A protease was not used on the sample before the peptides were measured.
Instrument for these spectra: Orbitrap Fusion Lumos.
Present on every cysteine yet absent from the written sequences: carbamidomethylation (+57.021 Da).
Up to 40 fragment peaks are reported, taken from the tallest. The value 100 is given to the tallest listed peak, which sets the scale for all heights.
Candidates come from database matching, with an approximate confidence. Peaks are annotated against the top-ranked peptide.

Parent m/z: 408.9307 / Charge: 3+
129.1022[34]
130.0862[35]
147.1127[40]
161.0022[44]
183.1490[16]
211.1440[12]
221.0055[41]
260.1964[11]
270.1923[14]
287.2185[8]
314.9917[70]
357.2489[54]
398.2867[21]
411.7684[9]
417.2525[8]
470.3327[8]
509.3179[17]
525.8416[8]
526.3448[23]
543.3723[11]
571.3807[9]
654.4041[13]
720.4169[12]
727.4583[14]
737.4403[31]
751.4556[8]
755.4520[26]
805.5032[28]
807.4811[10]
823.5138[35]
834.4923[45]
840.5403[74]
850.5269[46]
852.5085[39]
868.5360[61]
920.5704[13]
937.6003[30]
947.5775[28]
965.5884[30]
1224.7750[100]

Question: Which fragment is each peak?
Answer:
m/z 147.1127: y1
m/z 260.1964: y2
m/z 357.2489: y3
m/z 470.3327: y4
m/z 571.3807: y5
m/z 270.1923: b2
m/z 398.2867: b3
m/z 526.3448: b4
m/z 654.4041: b5
m/z 755.4520: b6
m/z 868.5360: b7
m/z 965.5884: b8
m/z 129.1022: y1-H2O
m/z 130.0862: y1-NH3
m/z 525.8416: y9-H2O++
m/z 509.3179: b4-NH3
m/z 737.4403: b6-H2O
m/z 850.5269: b7-H2O
m/z 947.5775: b8-H2O
m/z 727.4583: a6
m/z 840.5403: a7
m/z 1224.7750: precursor
m/z 183.1490: internal IP-CO
m/z 211.1440: internal IP

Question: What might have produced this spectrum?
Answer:
* RLKQQTIPLK: 99%

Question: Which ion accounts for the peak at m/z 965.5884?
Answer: m/z 965.5884: b8, the first 8 residues (RLKQQTIP), charge 1+.

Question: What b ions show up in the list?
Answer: b2, b3, b4, b5, b6, b7 and b8.

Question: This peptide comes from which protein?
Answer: HAUS augmin-like complex subunit 1 (HAUS1, Q96CS2), residues 226 to 235.